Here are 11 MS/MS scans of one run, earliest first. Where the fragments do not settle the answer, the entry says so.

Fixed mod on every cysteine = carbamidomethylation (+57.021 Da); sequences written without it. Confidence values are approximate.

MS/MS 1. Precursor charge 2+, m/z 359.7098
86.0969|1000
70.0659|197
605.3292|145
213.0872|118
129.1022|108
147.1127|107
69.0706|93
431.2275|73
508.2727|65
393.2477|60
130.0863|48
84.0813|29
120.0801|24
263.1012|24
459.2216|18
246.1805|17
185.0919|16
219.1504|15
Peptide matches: unknown
Observed mass: 717.405 Da

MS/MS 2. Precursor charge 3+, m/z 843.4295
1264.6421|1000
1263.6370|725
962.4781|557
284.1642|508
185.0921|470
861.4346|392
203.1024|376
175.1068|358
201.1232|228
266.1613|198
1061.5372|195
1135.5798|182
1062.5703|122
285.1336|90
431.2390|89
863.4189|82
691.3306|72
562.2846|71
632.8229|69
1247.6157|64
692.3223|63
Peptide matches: unidentified
Observed mass: 2527.267 Da

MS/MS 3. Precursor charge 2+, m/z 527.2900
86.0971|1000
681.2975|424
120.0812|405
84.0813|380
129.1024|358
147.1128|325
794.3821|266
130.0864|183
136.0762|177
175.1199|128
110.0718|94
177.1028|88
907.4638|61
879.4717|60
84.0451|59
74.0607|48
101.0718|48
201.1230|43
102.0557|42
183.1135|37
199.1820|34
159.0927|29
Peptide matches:
#1 RFDFDLIK 75%
Observed mass: 1052.565 Da
Fragment matches:
86.0971|1000 (L/I immonium)
681.2975|424 (b5)
120.0812|405 (F immonium)
84.0813|380 (K-NH3 immonium)
129.1024|358 (y1-H2O)
147.1128|325 (y1)
794.3821|266 (b6)
130.0864|183 (y1-NH3)
136.0762|177 (?)
175.1199|128 (?)
110.0718|94 (?)
177.1028|88 (?)
907.4638|61 (b7)
879.4717|60 (y7-H2O)
84.0451|59 (?)
74.0607|48 (?)
101.0718|48 (?)
201.1230|43 (?)
102.0557|42 (?)
183.1135|37 (?)
199.1820|34 (?)
159.0927|29 (?)

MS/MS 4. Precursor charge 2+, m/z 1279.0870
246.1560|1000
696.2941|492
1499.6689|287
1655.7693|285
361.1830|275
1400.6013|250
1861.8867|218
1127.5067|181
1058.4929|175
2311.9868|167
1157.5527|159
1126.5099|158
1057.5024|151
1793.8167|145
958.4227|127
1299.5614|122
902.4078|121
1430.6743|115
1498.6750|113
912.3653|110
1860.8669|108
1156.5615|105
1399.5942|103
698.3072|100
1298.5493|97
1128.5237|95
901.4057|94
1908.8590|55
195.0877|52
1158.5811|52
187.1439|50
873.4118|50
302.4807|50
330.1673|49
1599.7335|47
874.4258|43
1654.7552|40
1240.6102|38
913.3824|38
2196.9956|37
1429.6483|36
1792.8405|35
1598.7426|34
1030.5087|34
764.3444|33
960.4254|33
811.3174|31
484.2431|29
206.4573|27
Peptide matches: not identified
Observed mass: 2556.159 Da
Several fragments fit a peptide of similar m/z: TLDATFDHGVVTGDTITDGYDDAR (2+), giving y2 246.1560, b3 330.1673, y3 361.1830, y6 696.2941, b7 764.3444, y7 811.3174, b8 901.4057, y8 912.3653, b9 958.4227, b11 1156.5615, y12 1298.5493, y13 1399.5942, y14 1498.6750, y16 1654.7552

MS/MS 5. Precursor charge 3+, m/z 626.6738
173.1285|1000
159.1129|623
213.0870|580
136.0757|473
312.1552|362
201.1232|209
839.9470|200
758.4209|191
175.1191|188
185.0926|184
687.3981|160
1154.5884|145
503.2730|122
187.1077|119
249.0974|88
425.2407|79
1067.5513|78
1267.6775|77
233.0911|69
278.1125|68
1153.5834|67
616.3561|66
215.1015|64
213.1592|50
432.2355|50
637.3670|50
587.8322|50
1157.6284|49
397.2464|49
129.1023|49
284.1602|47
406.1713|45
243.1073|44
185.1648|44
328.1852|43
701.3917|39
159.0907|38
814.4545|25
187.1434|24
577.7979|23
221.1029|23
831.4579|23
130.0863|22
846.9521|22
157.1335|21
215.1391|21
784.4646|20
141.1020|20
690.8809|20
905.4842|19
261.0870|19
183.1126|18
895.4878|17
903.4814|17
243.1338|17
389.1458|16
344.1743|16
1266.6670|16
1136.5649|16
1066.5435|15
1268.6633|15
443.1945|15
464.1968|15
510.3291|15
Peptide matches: no peptide assigned
Observed mass: 1877.000 Da

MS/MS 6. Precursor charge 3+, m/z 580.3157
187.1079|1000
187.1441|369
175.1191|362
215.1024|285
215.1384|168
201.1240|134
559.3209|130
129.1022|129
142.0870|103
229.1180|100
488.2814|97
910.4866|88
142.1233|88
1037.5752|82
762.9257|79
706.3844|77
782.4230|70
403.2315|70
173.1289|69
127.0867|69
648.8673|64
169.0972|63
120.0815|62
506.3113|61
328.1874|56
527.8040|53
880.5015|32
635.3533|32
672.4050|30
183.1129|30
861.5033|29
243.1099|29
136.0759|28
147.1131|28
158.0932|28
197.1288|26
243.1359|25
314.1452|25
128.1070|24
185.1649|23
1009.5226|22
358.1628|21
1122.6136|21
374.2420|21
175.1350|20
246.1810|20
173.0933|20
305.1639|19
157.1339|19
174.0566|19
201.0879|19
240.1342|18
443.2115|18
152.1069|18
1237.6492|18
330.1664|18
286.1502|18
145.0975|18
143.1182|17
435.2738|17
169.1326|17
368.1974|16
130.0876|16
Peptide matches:
#1 DVLDLEPGRIVELDR 85%
Monoisotopic mass: 1737.9261 Da; Precursor mass error: -0.5 ppm; Intensity explained: 52%; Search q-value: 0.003; From protein: Flagellar motor switch protein FliN (fliN, A0AAJ5VCW2); Observed mass: 1737.925 Da
Fragment matches:
187.1079|1000 (a2)
187.1441|369 (?)
175.1191|362 (y1)
215.1024|285 (b2)
215.1384|168 (?)
201.1240|134 (int. LD-CO)
559.3209|130 (?)
129.1022|129 (?)
142.0870|103 (?)
229.1180|100 (int. LD)
488.2814|97 (?)
910.4866|88 (?)
142.1233|88 (?)
1037.5752|82 (y9-NH3)
762.9257|79 (y13^2)
706.3844|77 (y12^2)
782.4230|70 (?)
403.2315|70 (y3)
173.1289|69 (?)
127.0867|69 (?)
648.8673|64 (y11^2)
169.0972|63 (?)
120.0815|62 (?)
506.3113|61 (?)
328.1874|56 (b3)
527.8040|53 (y9^2)
880.5015|32 (?)
635.3533|32 (?)
672.4050|30 (?)
183.1129|30 (?)
861.5033|29 (?)
243.1099|29 (?)
136.0759|28 (?)
147.1131|28 (?)
158.0932|28 (y1-NH3)
197.1288|26 (?)
243.1359|25 (int. LE)
314.1452|25 (?)
128.1070|24 (?)
185.1649|23 (?)
1009.5226|22 (?)
358.1628|21 (int. DLE)
1122.6136|21 (?)
374.2420|21 (?)
175.1350|20 (?)
246.1810|20 (?)
173.0933|20 (?)
305.1639|19 (?)
157.1339|19 (?)
174.0566|19 (?)
201.0879|19 (?)
240.1342|18 (?)
443.2115|18 (b4)
152.1069|18 (?)
1237.6492|18 (?)
330.1664|18 (?)
286.1502|18 (?)
145.0975|18 (?)
143.1182|17 (?)
435.2738|17 (?)
169.1326|17 (?)
368.1974|16 (?)
130.0876|16 (?)
Looks chimeric with: LTIEDEKQFEALFR (3+), giving b2 215.1384, y3 435.2738, y4 506.3113, y5 635.3533, y6 782.4230

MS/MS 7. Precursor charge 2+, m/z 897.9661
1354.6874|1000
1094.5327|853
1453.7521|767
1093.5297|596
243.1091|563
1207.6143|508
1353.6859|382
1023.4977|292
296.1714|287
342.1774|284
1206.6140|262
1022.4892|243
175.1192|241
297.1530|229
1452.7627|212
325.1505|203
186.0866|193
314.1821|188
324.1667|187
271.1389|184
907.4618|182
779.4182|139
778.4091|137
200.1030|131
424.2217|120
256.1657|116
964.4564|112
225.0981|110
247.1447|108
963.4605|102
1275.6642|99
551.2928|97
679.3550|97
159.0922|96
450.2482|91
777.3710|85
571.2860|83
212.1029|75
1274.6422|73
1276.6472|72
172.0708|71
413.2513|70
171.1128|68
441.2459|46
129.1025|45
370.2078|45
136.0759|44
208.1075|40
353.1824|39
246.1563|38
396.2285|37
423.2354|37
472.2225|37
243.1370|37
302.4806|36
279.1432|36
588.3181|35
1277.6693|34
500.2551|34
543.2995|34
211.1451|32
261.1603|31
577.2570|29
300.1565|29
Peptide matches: unassigned
Observed mass: 1793.918 Da
Several fragments fit a peptide of similar m/z: ANGVVFIADEVQTGFAR (2+), giving y1 175.1192, b2 186.0866, b3 243.1091, y2 246.1563, b4 342.1774, b5 441.2459, y4 450.2482, y5 551.2928, b6 588.3181, y6 679.3550, y8 907.4618, y9 1022.4892, y10 1093.5297, y11 1206.6140, y12 1353.6859

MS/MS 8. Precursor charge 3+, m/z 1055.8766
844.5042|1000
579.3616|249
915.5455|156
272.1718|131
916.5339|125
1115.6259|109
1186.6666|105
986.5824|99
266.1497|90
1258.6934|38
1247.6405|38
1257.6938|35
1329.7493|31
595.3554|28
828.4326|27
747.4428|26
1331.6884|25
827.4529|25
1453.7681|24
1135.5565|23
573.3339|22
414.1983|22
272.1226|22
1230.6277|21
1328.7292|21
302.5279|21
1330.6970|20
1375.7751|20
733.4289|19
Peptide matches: unidentified
Observed mass: 3164.608 Da

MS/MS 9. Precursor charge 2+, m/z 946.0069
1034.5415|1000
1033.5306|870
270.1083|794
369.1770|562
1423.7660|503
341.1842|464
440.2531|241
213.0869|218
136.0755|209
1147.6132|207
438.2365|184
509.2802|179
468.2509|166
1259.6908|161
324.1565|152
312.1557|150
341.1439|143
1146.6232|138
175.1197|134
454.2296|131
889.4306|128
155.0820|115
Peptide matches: no peptide assigned
Observed mass: 1889.999 Da

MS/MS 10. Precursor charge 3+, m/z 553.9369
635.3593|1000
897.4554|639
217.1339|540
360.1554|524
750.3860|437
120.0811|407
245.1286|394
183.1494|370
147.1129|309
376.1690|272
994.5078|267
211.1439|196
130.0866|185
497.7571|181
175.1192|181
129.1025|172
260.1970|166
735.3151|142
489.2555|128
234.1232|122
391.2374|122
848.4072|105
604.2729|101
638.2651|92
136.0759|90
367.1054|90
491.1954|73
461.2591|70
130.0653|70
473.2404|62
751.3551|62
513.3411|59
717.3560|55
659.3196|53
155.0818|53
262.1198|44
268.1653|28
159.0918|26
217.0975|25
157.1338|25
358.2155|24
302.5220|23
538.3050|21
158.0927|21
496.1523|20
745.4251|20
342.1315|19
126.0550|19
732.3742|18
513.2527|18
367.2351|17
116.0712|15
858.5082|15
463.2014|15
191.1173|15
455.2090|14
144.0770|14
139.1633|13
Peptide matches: none found
Observed mass: 1658.789 Da

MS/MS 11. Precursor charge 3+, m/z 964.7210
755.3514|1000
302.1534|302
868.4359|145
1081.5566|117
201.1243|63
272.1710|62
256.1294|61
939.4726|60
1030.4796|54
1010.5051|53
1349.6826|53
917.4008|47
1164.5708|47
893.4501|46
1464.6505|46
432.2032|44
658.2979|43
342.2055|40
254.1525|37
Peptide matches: unassigned
Observed mass: 2891.141 Da

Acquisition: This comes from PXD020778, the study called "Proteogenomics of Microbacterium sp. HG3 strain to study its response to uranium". The sample was obtained from Microbacterium sp. Proteolytic enzyme: trypsin. Run on Q Exactive HF.